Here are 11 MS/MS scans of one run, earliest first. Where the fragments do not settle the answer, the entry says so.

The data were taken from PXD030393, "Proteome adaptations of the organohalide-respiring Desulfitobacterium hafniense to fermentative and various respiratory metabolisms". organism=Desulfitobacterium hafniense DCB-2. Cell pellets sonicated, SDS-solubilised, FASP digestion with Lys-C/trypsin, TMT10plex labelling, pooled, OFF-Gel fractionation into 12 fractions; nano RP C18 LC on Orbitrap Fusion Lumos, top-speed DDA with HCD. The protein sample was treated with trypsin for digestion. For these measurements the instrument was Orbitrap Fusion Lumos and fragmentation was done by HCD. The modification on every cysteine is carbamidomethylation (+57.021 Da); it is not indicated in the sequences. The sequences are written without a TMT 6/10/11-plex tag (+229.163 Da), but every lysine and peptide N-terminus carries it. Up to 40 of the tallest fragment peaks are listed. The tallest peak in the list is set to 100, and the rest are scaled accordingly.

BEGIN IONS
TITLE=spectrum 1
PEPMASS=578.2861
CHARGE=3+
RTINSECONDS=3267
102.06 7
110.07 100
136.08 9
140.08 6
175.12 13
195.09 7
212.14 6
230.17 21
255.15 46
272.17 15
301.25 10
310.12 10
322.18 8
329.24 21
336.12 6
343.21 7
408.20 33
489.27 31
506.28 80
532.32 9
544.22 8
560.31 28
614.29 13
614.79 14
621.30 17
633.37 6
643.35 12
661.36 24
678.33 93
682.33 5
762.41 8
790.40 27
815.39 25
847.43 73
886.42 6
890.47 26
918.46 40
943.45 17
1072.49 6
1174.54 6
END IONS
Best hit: VCATEGAHGDYAPR, probability 0.99
PTMs: only the fixed ones | Theoretical neutral mass: 1731.8202 Da | Intensity explained: 96%
Annotation:
102.06	immonium E
110.07	immonium H
136.08	immonium Y
175.12	y1
195.09	internal HG
230.17	whole tag
255.15	y2-NH3
272.17	y2
301.25	a1
310.12	internal HGD
329.24	b1
336.12	internal GDY
343.21	y3
408.20	y7++
489.27	b2
506.28	y4
532.32	a3
560.31	b3
614.29	b10++
614.79	b10++ isotope
621.30	y5
633.37	a4
643.35	b4-H2O
661.36	b4
678.33	y6
762.41	a5
790.40	b5
815.39	y7
847.43	b6
886.42	y8
890.47	a7
918.46	b7
943.45	y9
1072.49	y10

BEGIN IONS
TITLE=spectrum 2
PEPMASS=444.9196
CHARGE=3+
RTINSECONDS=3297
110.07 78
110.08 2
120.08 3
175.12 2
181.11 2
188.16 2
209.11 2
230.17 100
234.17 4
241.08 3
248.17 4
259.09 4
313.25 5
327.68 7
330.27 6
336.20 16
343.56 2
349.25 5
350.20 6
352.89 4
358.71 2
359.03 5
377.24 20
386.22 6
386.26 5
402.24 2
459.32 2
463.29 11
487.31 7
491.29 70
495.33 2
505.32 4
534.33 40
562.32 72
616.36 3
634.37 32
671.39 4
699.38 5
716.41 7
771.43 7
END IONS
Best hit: FNAHKEE, probability 0.95
PTMs: only the fixed ones | Theoretical neutral mass: 1331.7239 Da | Intensity explained: 85%
Annotation:
110.07	immonium H
120.08	immonium F
181.11	internal AH-CO
209.11	internal AH
230.17	whole tag
259.09	y2-H2O
349.25	a1
350.20	b4++
377.24	b1
386.22	y4++
459.32	internal KE-CO
463.29	a2
487.31	internal KE
491.29	b2
495.33	internal HK
534.33	a3
562.32	b3
616.36	y3-H2O
634.37	y3
671.39	a4
699.38	b4
771.43	y4

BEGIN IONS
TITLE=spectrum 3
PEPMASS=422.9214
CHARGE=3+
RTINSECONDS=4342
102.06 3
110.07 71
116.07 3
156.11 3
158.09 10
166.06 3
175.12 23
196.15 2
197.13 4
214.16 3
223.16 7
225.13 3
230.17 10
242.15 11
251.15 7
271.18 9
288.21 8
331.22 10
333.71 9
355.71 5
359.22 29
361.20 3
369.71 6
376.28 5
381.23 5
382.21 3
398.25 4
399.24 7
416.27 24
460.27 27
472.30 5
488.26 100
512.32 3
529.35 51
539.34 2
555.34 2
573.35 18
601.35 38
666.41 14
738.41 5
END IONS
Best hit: EEIHLQLR, probability 0.99
PTMs: only the fixed ones | Theoretical neutral mass: 1265.7295 Da | Intensity explained: 91%
Annotation:
102.06	immonium E
110.07	immonium H
158.09	y1-NH3
175.12	y1
214.16	internal LQ-CO
223.16	internal IH-CO
230.17	whole tag
242.15	internal LQ
251.15	internal IH
271.18	y2-NH3
288.21	y2
331.22	a1
333.71	y5++
359.22	b1
369.71	b4++
398.25	y3-H2O
399.24	y3-NH3
416.27	y3
460.27	a2
488.26	b2
512.32	y4-NH3
529.35	y4
573.35	a3
601.35	b3
666.41	y5
738.41	b4

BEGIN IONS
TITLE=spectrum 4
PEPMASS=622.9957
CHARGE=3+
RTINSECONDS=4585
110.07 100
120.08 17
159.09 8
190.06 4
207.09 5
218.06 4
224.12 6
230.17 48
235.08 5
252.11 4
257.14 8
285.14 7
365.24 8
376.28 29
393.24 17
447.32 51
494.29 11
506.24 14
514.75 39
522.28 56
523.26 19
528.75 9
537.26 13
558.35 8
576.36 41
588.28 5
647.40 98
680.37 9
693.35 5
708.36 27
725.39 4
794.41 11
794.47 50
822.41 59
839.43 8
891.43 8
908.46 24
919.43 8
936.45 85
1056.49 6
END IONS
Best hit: YEWNNHFAEAK, probability 0.99
PTMs: only the fixed ones | Theoretical neutral mass: 1865.9466 Da | Intensity explained: 87%
Annotation:
110.07	immonium H
120.08	immonium F
159.09	immonium W
224.12	internal NH-CO
230.17	whole tag
252.11	internal NH
257.14	internal HF-CO
285.14	internal HF
365.24	a1
376.28	y1
393.24	b1
447.32	y2
494.29	a2
522.28	b2
528.75	b6-NH3++
537.26	b6++
558.35	y3-H2O
576.36	y3
647.40	y4
680.37	a3
708.36	b3
794.41	a4
794.47	y5
822.41	b4
908.46	a5
919.43	b5-NH3
936.45	b5
1056.49	b6-NH3

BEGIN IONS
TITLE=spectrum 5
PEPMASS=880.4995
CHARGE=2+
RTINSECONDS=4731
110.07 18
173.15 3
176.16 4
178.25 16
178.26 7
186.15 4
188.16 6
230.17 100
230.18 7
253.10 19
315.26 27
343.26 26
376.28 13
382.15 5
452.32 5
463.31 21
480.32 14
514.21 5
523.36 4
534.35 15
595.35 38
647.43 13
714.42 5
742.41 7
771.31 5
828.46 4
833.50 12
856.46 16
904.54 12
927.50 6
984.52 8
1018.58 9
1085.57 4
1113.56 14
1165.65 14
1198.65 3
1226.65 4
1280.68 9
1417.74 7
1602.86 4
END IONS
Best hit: IHDFNAGELASK, probability 0.99
PTMs: only the fixed ones | Theoretical neutral mass: 1758.9670 Da | Intensity explained: 87%
Annotation:
110.07	immonium H
230.17	whole tag
253.10	internal HD
315.26	a1
343.26	b1
376.28	y1
452.32	a2
463.31	y2
480.32	b2
514.21	internal HDFN
534.35	y3
595.35	b3
647.43	y4
714.42	a4
742.41	b4
828.46	a5
833.50	y6
856.46	b5
904.54	y7
927.50	b6
984.52	b7
1018.58	y8
1085.57	a8
1113.56	b8
1165.65	y9
1198.65	a9
1226.65	b9
1280.68	y10
1417.74	y11

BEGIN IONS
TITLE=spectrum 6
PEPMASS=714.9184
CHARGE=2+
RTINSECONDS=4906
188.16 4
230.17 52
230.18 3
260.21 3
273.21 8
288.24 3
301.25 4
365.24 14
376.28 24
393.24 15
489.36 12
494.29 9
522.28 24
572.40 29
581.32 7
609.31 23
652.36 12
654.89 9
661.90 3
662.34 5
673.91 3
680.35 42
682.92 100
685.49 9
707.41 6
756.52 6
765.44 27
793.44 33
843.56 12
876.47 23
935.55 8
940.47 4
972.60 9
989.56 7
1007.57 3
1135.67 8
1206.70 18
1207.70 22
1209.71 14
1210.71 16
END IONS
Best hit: YESAIM[+15.9949]IK, probability 0.99
PTMs: oxidation on M6 | Theoretical neutral mass: 1427.8100 Da | Intensity explained: 79%
Annotation:
230.17	whole tag
365.24	a1
376.28	y1
393.24	b1
489.36	y2
494.29	a2
522.28	b2
572.40	y3-CH4SO
581.32	a3
609.31	b3
652.36	a4
662.34	b4-H2O
680.35	b4
682.92	precursor-CH4SO++
685.49	y4-CH4SO
756.52	y5-CH4SO
765.44	a5
793.44	b5
843.56	y6-CH4SO
876.47	b6-CH4SO
940.47	b6
972.60	y7-CH4SO
989.56	b7-CH4SO

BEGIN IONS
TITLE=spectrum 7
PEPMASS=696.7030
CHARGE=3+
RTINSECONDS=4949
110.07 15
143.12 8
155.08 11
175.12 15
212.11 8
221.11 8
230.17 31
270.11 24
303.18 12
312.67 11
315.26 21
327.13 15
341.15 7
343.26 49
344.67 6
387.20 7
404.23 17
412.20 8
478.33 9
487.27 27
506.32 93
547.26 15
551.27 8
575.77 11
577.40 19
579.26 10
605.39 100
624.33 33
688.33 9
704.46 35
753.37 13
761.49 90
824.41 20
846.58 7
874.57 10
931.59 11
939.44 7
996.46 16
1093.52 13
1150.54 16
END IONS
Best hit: IYVVGIGPGDAEHM[+15.9949]TQR, probability 0.99
PTMs: oxidation on M14 | Theoretical neutral mass: 2087.0673 Da | Intensity explained: 96%
Annotation:
110.07	immonium H
155.08	internal GP
175.12	y1
212.11	internal GPG
230.17	whole tag
270.11	internal PGD
303.18	y2
312.67	y5-CH4SO++
315.26	a1
327.13	internal GPGD
341.15	internal PGDA
343.26	b1
344.67	y5++
387.20	y3-NH3
404.23	y3
478.33	a2
487.27	y4-CH4SO
506.32	b2
547.26	y10-CH4SO++
551.27	y4
577.40	a3
579.26	y10++
605.39	b3
624.33	y5-CH4SO
688.33	y5
704.46	b4
753.37	y6-CH4SO
761.49	b5
824.41	y7-CH4SO
846.58	a6
874.57	b6
931.59	b7
939.44	y8-CH4SO
996.46	y9-CH4SO
1093.52	y10-CH4SO
1150.54	y11-CH4SO

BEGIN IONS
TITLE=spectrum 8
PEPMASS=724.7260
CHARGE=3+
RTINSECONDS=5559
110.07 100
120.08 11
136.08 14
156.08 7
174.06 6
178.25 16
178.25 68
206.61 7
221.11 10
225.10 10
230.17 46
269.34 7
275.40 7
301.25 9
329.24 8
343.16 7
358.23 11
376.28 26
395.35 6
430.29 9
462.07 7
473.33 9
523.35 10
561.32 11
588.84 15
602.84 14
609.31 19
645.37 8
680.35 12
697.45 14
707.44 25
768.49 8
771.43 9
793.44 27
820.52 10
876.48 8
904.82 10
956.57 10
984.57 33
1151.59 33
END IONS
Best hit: YTDALTAADHIM[+15.9949]TFK, probability 0.99
PTMs: oxidation on M12 | Theoretical neutral mass: 2171.1338 Da | Intensity explained: 52%
Annotation:
110.07	immonium H
120.08	immonium F
136.08	immonium Y
230.17	whole tag
376.28	y1
523.35	y2
609.31	b3
680.35	b4
707.44	y4-CH4SO
771.43	y4
793.44	b5
820.52	y5-CH4SO
876.48	b6-H2O
1151.59	b9

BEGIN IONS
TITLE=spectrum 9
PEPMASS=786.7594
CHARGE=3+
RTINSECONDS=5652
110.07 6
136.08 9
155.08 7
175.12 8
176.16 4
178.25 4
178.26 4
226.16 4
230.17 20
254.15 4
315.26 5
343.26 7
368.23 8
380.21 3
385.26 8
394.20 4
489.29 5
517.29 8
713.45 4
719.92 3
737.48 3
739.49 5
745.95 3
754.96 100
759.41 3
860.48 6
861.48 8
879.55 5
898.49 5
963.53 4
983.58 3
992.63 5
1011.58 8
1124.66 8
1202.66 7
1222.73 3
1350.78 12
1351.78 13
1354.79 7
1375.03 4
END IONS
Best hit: SHGFEIQQPAAGLDTAFIAR, probability 0.60
Annotation:
110.07	immonium H
175.12	y1
230.17	whole tag
394.20	b5++
489.29	y4-NH3
963.53	y9
1202.66	y12

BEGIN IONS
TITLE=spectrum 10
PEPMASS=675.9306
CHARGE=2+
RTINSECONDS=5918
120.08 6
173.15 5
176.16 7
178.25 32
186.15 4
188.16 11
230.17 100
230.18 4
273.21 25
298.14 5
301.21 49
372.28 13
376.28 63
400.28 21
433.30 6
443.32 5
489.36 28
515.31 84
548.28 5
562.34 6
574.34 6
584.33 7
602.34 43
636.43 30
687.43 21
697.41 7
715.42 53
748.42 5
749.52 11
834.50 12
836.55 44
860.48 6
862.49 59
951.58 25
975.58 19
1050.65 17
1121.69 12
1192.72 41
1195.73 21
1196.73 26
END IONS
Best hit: AVDSLFIK, probability 0.99
PTMs: only the fixed ones | Theoretical neutral mass: 1349.8324 Da | Intensity explained: 79%
Annotation:
120.08	immonium F
230.17	whole tag
273.21	a1
301.21	b1
372.28	a2
376.28	y1
400.28	b2
489.36	y2
515.31	b3
574.34	a4
584.33	b4-H2O
602.34	b4
636.43	y3
687.43	a5
697.41	b5-H2O
715.42	b5
749.52	y4
834.50	a6
836.55	y5
862.49	b6
951.58	y6
975.58	b7
1050.65	y7

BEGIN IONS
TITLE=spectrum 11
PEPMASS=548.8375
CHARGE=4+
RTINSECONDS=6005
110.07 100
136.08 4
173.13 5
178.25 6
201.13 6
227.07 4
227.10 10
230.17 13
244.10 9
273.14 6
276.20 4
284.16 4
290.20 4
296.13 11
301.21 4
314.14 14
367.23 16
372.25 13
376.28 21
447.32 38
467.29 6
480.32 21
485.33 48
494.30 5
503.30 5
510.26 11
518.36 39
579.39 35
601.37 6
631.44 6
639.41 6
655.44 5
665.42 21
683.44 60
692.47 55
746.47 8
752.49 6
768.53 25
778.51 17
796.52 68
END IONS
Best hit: HIVIPESLTVQDLAAK, probability 0.99
PTMs: only the fixed ones | Theoretical neutral mass: 2191.2982 Da | Intensity explained: 58%
Annotation:
110.07	immonium H
173.13	internal SL-CO
201.13	internal SL
227.10	internal PE
230.17	whole tag
244.10	internal QD
290.20	b3++
296.13	internal PES-H2O
314.14	internal PES
367.23	b1
376.28	y1
447.32	y2
480.32	b2
494.30	b7-H2O++
503.30	b7++
518.36	y3
579.39	b3
601.37	b9-H2O++
631.44	y4
692.47	b4
746.47	y5